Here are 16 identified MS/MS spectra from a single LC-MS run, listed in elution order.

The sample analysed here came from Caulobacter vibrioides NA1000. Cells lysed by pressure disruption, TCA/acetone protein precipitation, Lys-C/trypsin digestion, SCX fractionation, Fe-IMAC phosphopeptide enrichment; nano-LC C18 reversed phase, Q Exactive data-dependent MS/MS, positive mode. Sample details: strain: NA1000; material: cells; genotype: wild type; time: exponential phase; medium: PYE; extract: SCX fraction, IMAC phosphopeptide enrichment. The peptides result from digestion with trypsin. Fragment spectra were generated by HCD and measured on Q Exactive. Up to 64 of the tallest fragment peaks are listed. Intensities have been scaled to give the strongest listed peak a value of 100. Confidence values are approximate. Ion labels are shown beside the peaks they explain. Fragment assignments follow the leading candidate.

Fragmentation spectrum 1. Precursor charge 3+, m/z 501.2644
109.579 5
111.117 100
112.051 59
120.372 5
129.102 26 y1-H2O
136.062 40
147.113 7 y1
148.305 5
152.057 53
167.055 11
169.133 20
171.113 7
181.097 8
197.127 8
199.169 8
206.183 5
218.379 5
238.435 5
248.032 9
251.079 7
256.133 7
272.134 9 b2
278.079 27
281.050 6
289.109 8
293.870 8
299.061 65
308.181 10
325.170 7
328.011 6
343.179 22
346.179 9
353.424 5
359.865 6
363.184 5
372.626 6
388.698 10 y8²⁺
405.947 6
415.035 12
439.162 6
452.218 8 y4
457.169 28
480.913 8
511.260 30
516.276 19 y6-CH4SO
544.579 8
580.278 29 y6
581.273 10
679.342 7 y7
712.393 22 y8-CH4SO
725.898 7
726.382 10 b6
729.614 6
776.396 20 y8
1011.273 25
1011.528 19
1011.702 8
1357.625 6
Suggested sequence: RDKPTQPVAGGM[+15.9949]TK
Estimated confidence: 90%
Modifications: oxidation on M12
Formula: C62H108N20O21S
Backbone bonds with an ion: 6 of 13
Protein: Multidrug resistance efflux pump (CCNA_02174, A0A0H3CA08)
Observed mass: 1500.771 Da

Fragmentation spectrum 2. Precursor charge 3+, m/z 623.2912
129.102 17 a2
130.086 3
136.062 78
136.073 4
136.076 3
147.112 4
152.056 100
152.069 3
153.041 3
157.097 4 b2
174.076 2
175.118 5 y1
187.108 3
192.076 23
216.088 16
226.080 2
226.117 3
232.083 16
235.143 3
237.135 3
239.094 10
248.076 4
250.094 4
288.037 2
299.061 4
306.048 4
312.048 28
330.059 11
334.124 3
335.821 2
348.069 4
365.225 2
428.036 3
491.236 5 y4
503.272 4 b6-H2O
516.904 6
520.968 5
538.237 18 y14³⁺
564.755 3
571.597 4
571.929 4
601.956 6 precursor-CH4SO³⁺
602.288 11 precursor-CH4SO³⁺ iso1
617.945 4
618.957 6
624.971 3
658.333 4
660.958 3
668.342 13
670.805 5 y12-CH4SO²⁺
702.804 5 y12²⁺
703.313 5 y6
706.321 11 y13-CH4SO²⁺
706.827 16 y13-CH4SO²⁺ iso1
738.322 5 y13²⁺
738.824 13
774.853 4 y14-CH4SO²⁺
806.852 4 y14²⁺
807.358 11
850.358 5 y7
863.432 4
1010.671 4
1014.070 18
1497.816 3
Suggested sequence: GVVHAGREPDM[+15.9949]PDNMAR
Estimated confidence: 90%
Modifications: oxidation on M11
Formula: C75H122N26O26S2
Backbone bonds with an ion: 8 of 16
Protein: NADP-dependent malic enzyme (CCNA_02704, A0A0H3CCV7)
Observed mass: 1866.852 Da

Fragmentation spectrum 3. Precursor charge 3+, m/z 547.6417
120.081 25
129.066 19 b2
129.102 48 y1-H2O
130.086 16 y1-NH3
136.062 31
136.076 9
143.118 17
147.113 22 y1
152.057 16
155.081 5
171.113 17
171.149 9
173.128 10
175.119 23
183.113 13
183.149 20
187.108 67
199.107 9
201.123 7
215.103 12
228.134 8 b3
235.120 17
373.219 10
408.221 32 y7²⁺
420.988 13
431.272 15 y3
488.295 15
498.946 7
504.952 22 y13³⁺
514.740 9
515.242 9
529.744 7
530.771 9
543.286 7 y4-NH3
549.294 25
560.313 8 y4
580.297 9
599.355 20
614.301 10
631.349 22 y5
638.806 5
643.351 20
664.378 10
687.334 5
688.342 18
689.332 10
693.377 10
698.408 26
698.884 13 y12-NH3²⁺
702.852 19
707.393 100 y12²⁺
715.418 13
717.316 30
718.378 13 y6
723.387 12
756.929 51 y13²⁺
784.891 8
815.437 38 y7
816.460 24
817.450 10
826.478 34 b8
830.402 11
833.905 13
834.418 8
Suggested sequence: GAVSLRLEPSAEQRK
Estimated confidence: 99%
Modifications: none
Formula: C69H121N23O23
Backbone bonds with an ion: 8 of 14
Protein: DNA-binding protein (CCNA_01430, A0A0H3C6I2)
Observed mass: 1639.903 Da

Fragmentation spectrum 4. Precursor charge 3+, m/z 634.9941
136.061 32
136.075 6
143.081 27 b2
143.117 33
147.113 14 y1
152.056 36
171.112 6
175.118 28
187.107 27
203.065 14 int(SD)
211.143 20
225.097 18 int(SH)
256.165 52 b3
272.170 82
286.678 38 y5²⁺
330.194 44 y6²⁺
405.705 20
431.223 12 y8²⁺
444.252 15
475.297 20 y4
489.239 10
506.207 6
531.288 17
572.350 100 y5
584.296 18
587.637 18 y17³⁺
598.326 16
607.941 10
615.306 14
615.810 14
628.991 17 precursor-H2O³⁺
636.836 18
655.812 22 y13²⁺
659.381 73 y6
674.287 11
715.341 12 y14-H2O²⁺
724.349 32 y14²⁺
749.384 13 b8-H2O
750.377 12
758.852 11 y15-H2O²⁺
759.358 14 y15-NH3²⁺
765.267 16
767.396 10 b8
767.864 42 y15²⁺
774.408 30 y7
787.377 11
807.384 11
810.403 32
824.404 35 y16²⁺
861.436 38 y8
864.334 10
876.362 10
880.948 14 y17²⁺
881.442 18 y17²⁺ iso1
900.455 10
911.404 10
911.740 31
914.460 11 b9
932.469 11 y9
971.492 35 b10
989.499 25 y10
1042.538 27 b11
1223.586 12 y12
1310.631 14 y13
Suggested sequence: AALLSHSSFGASDSPTARK
Estimated confidence: 99%
Modifications: none
Formula: C81H131N25O28
Backbone bonds with an ion: 15 of 18
Protein: NADP-dependent malic enzyme (CCNA_02704, A0A0H3CCV7)
Observed mass: 1901.960 Da

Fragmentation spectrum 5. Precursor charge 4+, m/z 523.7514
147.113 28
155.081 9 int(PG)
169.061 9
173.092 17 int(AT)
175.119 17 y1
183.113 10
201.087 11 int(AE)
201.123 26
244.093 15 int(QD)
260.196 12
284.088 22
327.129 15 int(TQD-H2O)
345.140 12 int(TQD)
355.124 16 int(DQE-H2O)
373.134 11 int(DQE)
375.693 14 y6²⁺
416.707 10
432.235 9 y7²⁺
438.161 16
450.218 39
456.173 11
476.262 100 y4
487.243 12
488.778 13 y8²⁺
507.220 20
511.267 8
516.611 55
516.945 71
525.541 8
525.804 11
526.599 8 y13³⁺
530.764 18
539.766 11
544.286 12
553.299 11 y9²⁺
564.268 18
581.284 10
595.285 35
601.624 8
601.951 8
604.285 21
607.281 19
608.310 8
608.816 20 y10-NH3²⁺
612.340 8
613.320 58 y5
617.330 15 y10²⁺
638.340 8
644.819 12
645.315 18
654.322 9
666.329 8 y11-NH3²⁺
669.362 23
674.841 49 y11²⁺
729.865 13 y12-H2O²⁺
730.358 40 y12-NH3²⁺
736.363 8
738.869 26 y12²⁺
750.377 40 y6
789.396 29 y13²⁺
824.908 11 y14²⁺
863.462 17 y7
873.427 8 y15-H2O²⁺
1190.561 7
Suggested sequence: AAEGDATQDQELLHHPGFR
Estimated confidence: 99%
Modifications: none
Formula: C89H134N28O31
Backbone bonds with an ion: 12 of 18
Protein: Cell elongation specific D,D-transpeptidase (CCNA_01615, A0A0H3C8J0)
Observed mass: 2090.976 Da

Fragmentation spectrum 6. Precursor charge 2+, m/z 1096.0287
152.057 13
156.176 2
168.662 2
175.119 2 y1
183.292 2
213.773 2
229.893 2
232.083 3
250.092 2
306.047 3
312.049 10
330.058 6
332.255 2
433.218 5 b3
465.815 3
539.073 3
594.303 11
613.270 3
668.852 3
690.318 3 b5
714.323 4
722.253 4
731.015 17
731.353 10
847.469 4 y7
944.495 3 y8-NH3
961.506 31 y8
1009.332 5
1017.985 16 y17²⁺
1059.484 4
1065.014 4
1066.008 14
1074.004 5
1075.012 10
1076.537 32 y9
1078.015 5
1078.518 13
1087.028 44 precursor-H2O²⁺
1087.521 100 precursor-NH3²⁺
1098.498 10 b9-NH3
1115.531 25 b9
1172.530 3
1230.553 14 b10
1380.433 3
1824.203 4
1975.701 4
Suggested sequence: RFEEQGRPDDNPEVFVTR
Estimated confidence: 90%
Modifications: none
Formula: C94H143N29O32
Backbone bonds with an ion: 7 of 17
Protein: Adenylate kinase (adk, B8H4F5)
Observed mass: 2190.043 Da

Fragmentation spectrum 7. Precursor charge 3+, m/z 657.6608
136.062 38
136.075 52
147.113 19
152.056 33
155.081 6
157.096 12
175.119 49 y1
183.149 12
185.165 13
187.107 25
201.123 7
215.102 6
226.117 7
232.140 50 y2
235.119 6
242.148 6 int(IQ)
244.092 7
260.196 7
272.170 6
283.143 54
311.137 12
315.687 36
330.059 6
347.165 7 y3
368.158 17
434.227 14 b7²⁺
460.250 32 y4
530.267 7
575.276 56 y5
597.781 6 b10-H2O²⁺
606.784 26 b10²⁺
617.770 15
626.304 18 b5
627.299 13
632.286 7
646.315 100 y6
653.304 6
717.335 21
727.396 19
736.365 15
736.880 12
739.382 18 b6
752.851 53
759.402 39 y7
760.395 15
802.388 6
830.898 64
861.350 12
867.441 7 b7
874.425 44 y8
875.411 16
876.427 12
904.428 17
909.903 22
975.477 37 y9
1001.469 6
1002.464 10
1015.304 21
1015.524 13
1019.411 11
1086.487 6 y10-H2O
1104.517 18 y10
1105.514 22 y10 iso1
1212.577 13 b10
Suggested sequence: KHQTMIQETDLADIDGR
Estimated confidence: 99%
Modifications: none
Formula: C81H135N25O30S
Backbone bonds with an ion: 12 of 16
Protein: Coproporphyrinogen-III oxidase (hemN, A0A0H3C9G8)
Observed mass: 1969.961 Da

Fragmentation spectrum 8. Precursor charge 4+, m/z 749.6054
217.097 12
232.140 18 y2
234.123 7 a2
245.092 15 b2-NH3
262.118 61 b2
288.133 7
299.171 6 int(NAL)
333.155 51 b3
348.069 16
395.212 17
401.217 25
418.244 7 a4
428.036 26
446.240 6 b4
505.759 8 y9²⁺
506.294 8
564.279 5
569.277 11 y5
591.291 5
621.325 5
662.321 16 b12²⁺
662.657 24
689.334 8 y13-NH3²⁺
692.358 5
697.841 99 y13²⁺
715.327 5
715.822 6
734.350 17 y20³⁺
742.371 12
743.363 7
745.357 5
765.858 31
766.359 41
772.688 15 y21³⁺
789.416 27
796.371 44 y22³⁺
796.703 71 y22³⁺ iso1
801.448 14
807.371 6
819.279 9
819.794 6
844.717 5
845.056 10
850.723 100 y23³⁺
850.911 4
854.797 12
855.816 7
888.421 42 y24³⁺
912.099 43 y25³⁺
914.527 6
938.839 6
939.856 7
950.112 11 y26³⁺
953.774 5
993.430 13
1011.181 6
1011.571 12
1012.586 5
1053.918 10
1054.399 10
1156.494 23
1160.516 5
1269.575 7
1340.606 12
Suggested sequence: FNALYADTDGRVYDPTGEGIRDAHEGR
Estimated confidence: 99%
Modifications: none
Formula: C128H191N39O45
Backbone bonds with an ion: 12 of 26
Protein: Poly(A) polymerase/tRNA-nucleotidyltransferase (CCNA_00413, A0A0H3C6S6)
Observed mass: 2994.392 Da

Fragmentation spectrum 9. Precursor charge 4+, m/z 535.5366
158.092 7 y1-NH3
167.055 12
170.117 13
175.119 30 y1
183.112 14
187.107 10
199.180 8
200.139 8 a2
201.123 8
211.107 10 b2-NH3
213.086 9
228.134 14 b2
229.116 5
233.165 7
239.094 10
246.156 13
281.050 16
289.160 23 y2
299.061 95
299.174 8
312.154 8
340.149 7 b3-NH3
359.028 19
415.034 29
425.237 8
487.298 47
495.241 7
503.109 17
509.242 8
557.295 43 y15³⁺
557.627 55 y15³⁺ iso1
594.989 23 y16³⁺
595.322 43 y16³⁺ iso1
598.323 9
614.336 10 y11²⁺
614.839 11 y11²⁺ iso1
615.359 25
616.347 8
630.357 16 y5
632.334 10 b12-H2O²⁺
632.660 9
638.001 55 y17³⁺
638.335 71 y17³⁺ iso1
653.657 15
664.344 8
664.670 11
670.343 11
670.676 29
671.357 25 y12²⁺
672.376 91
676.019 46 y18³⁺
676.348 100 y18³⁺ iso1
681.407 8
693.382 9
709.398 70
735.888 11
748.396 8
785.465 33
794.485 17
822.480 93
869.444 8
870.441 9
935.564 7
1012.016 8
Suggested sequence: LNELGRDNGVGRLDLVENR
Estimated confidence: 99%
Modifications: none
Formula: C88H151N31O31
Backbone bonds with an ion: 9 of 18
Protein: Argininosuccinate synthase (argG, B8GXL9)
Observed mass: 2138.117 Da
Likely also present: AAERPAIIIGQGALAR (3+), giving y2 246.156, y5 487.298, y6 615.359, y7 672.376, b7 709.398, y8 785.465, b8 822.480, b9 935.564

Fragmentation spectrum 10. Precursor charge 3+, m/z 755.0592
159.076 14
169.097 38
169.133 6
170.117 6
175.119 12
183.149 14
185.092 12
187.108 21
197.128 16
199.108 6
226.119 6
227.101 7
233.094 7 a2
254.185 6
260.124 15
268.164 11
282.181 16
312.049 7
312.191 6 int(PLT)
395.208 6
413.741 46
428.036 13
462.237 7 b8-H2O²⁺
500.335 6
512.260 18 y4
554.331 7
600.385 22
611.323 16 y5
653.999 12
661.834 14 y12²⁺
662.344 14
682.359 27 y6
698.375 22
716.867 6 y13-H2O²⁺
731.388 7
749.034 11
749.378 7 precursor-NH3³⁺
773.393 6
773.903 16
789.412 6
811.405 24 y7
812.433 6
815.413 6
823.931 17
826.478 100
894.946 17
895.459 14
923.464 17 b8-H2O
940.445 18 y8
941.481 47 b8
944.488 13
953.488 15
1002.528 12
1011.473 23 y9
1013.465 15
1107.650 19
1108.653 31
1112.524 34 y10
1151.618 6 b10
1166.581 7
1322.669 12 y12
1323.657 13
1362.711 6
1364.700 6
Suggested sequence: EMVSRLPQPLTAEEAVHERA
Estimated confidence: 90%
Modifications: none
Formula: C96H159N29O32S
Backbone bonds with an ion: 8 of 19
Protein: Glutamate synthase [NADPH] large chain (gltB, A0A0H3CDU5)
Observed mass: 2262.156 Da

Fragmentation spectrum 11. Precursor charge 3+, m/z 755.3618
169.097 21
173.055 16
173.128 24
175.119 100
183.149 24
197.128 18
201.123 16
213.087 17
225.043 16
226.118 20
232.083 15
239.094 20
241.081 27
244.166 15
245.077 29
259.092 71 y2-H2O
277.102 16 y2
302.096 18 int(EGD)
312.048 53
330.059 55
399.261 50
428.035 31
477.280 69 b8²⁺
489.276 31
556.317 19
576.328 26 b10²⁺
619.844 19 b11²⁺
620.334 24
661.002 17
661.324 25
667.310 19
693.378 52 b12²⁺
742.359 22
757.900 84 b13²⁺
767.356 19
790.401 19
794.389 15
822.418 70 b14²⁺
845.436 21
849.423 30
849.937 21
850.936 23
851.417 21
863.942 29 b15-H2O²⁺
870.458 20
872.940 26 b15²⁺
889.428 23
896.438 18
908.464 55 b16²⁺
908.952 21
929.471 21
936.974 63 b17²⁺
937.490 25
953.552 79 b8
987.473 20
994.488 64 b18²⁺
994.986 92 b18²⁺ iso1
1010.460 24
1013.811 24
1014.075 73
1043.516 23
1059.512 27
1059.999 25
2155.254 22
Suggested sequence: IRLRLEGDPTSFEETAGDEE
Estimated confidence: 99%
Modifications: none
Formula: C95H150N26O38
Backbone bonds with an ion: 10 of 19
Protein: DUF3253 domain-containing protein (CCNA_03897, A0A0H3ICZ1)
Observed mass: 2263.064 Da

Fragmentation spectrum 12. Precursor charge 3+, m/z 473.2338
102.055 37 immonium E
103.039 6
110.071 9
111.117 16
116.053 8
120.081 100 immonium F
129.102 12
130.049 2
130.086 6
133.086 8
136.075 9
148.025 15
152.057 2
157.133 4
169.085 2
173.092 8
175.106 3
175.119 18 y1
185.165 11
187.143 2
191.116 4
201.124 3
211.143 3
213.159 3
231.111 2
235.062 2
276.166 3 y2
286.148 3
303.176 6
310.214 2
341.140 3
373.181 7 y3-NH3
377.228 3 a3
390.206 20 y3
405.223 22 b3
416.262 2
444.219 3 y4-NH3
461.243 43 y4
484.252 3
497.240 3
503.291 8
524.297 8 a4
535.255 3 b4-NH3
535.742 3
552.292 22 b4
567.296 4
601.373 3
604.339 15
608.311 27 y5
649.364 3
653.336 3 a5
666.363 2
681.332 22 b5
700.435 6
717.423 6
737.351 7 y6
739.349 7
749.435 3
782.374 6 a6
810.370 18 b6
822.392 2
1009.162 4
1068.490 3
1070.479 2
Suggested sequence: RTFFEEFANTR
Estimated confidence: 99%
Modifications: none
Formula: C64H92N18O19
Backbone bonds with an ion: 8 of 10
Protein: Ribosomal RNA small subunit methyltransferase I (rsmI, A0A0H3C5A7)
Observed mass: 1416.680 Da
Likely also present: YKVPLVITSLGAR (3+), giving y3 303.176, y4 416.262, y5 503.291, y6 604.339, b6 700.435, y7 717.423

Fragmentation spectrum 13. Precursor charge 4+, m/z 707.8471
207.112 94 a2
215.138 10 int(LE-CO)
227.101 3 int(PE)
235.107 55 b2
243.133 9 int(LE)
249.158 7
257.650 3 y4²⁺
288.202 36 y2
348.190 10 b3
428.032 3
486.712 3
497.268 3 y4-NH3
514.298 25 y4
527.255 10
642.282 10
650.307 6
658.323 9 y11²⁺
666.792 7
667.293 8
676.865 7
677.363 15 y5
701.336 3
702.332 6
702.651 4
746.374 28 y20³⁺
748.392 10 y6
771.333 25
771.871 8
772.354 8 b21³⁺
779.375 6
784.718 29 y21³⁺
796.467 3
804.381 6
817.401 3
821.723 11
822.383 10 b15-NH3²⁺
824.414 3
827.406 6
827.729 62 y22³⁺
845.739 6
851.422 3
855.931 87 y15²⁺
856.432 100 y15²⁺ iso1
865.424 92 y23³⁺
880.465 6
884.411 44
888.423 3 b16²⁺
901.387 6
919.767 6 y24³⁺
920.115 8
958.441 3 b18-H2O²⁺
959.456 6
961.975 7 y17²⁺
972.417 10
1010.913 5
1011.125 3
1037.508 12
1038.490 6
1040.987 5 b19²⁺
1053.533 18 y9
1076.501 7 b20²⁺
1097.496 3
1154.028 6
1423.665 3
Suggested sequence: AYLEDGTRPDPAARFDGTFAYPELR
Estimated confidence: 99%
Modifications: none
Formula: C127H186N34O40
Backbone bonds with an ion: 13 of 24
Protein: AMP nucleosidase (amn, A0A0H3C461)
Observed mass: 2827.359 Da

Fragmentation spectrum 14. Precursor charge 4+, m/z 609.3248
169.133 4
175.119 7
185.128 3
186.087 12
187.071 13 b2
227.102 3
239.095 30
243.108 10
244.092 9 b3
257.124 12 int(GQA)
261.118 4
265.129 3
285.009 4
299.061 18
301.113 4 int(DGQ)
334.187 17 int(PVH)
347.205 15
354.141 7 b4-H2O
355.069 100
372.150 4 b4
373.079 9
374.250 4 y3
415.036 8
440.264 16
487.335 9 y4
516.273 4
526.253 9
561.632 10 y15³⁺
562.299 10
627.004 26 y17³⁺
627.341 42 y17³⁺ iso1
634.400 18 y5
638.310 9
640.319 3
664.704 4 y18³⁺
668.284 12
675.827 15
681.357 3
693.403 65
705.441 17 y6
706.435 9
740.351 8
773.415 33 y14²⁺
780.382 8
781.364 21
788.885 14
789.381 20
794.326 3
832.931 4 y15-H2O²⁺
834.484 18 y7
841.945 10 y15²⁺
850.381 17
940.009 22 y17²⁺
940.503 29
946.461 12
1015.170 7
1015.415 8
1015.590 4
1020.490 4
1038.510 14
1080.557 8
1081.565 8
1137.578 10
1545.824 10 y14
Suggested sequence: ADGQAIPVHPVAESEVEAFLARK
Estimated confidence: 99%
Modifications: none
Formula: C108H172N30O34
Backbone bonds with an ion: 12 of 22
Protein: Leucyl aminopeptidase (CCNA_03032, A0A0H3CDR6)
Observed mass: 2433.270 Da

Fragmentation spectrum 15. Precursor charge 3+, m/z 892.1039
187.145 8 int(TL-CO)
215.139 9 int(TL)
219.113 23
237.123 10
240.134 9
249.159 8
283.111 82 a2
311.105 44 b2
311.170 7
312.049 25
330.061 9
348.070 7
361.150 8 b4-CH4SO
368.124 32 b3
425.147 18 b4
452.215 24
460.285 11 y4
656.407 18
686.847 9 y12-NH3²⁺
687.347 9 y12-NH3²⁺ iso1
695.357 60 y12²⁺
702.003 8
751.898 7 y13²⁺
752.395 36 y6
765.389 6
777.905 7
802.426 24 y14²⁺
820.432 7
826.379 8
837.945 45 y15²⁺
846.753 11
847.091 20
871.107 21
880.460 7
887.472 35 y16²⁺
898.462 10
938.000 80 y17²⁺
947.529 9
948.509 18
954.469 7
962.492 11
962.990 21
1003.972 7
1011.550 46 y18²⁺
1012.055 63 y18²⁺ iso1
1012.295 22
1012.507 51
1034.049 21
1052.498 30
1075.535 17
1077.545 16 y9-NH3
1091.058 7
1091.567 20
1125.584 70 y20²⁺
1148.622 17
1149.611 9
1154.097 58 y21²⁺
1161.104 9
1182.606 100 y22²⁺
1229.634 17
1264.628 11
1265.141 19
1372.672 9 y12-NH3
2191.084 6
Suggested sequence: M[+15.9949]YGGPMFTVATLPPTRADYETALR
Estimated confidence: 99%
Modifications: oxidation on M1
Formula: C119H184N30O36S2
Backbone bonds with an ion: 12 of 23
Protein: Zinc dependent phospholipase C/S1-P1 nuclease-family protein (CCNA_01183, A0A0H3C6P5)
Observed mass: 2673.290 Da

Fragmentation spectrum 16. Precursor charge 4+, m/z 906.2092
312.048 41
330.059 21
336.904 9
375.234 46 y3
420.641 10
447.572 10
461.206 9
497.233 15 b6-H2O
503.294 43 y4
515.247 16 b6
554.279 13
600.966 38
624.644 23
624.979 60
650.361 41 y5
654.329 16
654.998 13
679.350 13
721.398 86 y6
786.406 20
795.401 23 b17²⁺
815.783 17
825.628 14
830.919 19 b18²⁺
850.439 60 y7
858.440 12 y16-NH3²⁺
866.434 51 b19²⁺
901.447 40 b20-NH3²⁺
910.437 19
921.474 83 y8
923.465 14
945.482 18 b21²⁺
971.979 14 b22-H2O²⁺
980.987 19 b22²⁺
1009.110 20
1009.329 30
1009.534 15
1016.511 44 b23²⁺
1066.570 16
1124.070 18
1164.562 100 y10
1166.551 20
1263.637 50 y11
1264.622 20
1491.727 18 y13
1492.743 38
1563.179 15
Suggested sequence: LTGGGEPPRPPETAASAAASAAAVDLVDQAEAFQSLR
Estimated confidence: 90%
Modifications: none
Formula: C155H249N45O55
Backbone bonds with an ion: 16 of 36
Protein: Magnesium and cobalt efflux protein CorC (corC, A0A0H3C4D4)
Observed mass: 3620.808 Da